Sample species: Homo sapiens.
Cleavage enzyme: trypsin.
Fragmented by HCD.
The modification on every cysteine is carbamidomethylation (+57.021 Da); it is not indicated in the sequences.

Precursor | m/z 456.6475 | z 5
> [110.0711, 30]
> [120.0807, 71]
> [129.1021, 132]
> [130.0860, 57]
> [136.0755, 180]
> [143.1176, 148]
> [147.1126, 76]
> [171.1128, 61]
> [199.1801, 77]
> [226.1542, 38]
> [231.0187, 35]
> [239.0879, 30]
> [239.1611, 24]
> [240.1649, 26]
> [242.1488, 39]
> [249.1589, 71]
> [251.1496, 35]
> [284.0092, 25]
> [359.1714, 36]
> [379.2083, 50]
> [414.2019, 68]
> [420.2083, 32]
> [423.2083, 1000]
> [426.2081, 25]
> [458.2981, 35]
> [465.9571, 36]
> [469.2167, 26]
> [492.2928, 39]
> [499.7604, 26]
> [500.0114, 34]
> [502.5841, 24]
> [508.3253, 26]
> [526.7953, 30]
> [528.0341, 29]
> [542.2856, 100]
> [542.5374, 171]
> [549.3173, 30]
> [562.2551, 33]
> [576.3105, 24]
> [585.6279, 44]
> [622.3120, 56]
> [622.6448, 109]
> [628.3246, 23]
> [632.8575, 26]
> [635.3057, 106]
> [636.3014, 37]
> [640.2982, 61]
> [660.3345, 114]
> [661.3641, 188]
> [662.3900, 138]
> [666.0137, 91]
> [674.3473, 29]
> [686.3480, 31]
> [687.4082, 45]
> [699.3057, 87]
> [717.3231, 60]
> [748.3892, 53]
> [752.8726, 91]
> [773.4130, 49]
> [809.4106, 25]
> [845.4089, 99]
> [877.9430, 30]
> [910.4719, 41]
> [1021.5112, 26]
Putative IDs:
1. IGLIQHLPKGVYDPGRDGSEK (99%)
Molecular formula: C101H163N29O31
Error: -2.6 ppm
From protein: RING finger protein 11 (RNF11, Q9Y3C5)
Protein's organism: Homo sapiens
Precursor neutral mass: 2278.201 Da
Residues the ladder does not order: I1-G2, I4-Q5, P8-K9, G10-V11, Y12-D13, P14-D17, G18-E20
Ion assignments: H immonium 110.0711, y1-18 129.1021, y1-17 130.0860, Y immonium 136.0755, a2 143.1176, y1 147.1126, b2 171.1128, internal PK 226.1542, internal IQ 242.1488, internal HL 251.1496, internal IQH 379.2083, y8-18^2 414.2019, y4 420.2083, y8^2 423.2083, internal DPGR 426.2081, internal LIQH 492.2928, y10^2 562.2551, y16^3 585.6279, y12^2 640.2982, internal PKGVYD 660.3345, y18^3 666.0137, y14^2 752.8726, y15^2 809.4106, y8 845.4089, y16^2 877.9430